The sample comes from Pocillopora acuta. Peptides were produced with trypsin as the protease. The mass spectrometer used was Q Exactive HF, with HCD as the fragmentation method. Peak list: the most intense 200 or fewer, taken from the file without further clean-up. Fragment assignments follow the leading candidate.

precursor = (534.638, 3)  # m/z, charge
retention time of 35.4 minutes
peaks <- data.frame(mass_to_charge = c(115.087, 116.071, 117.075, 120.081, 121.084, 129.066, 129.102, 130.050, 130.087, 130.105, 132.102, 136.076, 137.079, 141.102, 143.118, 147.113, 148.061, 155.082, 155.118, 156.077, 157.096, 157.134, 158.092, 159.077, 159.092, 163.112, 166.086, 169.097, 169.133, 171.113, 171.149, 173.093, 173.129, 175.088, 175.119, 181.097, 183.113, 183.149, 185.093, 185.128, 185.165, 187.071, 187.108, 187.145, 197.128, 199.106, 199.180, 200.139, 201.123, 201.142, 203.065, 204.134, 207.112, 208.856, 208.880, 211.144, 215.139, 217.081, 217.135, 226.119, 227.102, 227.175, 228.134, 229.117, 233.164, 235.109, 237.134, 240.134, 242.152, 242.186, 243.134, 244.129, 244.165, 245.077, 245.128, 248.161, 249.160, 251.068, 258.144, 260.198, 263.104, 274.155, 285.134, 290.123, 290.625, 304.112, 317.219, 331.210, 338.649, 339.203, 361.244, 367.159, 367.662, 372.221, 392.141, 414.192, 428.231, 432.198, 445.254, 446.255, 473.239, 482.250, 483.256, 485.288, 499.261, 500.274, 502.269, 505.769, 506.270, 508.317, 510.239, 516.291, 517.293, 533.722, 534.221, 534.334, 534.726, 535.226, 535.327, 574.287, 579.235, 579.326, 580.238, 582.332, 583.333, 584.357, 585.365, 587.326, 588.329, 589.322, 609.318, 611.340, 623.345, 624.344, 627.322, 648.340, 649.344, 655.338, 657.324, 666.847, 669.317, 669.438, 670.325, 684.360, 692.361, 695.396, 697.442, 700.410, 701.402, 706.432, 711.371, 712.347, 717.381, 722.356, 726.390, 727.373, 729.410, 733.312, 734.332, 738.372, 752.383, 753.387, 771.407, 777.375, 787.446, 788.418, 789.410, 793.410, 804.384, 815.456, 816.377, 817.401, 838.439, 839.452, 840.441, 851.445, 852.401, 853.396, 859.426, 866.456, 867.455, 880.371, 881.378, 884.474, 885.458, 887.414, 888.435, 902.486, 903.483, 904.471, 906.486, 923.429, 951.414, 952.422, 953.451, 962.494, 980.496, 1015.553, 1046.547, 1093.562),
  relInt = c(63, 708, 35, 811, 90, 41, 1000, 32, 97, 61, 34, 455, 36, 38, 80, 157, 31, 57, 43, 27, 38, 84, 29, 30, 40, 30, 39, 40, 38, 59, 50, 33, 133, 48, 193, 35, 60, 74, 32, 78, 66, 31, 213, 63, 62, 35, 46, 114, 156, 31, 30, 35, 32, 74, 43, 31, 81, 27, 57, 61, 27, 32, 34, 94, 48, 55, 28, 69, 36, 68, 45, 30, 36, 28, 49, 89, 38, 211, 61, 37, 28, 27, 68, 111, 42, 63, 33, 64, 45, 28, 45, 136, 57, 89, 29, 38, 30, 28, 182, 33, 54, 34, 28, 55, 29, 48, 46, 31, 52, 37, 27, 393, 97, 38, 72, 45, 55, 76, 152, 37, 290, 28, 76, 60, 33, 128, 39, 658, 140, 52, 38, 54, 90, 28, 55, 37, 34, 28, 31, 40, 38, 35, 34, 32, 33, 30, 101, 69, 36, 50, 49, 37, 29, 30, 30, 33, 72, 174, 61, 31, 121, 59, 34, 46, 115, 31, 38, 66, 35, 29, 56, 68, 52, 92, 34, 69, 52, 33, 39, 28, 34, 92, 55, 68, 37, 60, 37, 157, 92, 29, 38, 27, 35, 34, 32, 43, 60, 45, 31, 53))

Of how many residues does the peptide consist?
It contains 15 residues.

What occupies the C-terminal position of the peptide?
Arginine, i.e. R.

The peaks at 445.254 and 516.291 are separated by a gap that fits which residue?
The difference is 71.037, which corresponds to alanine (A), residue mass 71.037.

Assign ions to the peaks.
175.119: y1 +R
331.210: y3 +GV
445.254: y4 +N
516.291: y5 +A
587.326: y6 +A
700.410: y7 +L
787.446: y8 +S
1015.553: y10 +LD
242.186: b2 +IK
579.326: b11++
158.092: y1-NH3
499.261: y5-NH3
473.239: internal-PFLD
120.081: immonium F
121.084: immonium F isotope
446.255: y4 isotope
517.293: y5 isotope
588.329: y6 isotope

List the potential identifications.
1. IKTPFLDSLAANGVR: 99%

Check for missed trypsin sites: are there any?
1: after K2.

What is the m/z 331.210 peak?
That peak, m/z 331.210, is y3: the last 3 residues (GVR), charge 1+.

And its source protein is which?
Sulfatase N-terminal domain-containing protein (PMEA_00029125, A0AAU9VWK4, Pocillopora meandrina), residues 44 to 58.

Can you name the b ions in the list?
b2 and b11.